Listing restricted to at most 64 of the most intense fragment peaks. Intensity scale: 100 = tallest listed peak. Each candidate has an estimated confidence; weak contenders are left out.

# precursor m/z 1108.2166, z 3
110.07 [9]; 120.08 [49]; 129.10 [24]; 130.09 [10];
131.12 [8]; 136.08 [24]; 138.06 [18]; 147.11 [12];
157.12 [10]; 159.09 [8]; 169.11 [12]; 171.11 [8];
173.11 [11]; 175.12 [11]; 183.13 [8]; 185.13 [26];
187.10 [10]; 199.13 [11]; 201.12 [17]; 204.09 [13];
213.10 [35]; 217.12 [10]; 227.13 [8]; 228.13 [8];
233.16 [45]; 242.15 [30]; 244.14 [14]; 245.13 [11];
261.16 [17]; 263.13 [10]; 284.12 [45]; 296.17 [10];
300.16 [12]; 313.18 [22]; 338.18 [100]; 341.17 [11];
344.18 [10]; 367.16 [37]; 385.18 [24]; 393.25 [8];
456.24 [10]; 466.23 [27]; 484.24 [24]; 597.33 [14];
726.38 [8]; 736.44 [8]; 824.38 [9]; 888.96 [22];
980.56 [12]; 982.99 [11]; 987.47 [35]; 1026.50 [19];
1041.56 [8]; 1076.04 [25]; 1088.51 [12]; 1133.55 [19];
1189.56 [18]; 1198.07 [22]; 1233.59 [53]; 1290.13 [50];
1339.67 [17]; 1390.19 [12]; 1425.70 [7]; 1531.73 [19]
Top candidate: IFPDATVIAEDVSGMPGLGRPVSEGGIGFDYR
Probability correct: 90%
Chemical formula: C148H228N38O47S; Theoretical neutral mass: 3321.6340 Da; Mass error: -1.8 ppm; Matched intensity: 49%; Backbone bonds with an ion: 13 of 31; Stretches of unproven order: I1-D4, G14-M15, P16-D30
Explained peaks: [(338.18, "y2"), (1233.59, "y24++"), (1290.13, "y25++"), (120.08, "immonium F"), (233.16, "a2"), (284.12, "int. PDA"), (1076.04, "y21++"), (136.08, "immonium Y"), (484.24, "int. PDATV"), (888.96, "y17++"), (1198.07, "y23++"), (1133.55, "y22++"), (1026.50, "y20++"), (1189.56, "y23-NH3++"), (1339.67, "y26++"), (597.33, "int. PDATVI"), (1390.19, "y27++"), (175.12, "y1"), (982.99, "y19++"), (228.13, "int. GLG"), (726.38, "b7-H2O"), (1425.70, "y28++")]

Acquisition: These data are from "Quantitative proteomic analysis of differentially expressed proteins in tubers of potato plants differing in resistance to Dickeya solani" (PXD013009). Derived from Solanum tuberosum. Experimental condition: material: tuber tissue. The proteins had been digested by trypsin. Which instrument? Q Exactive.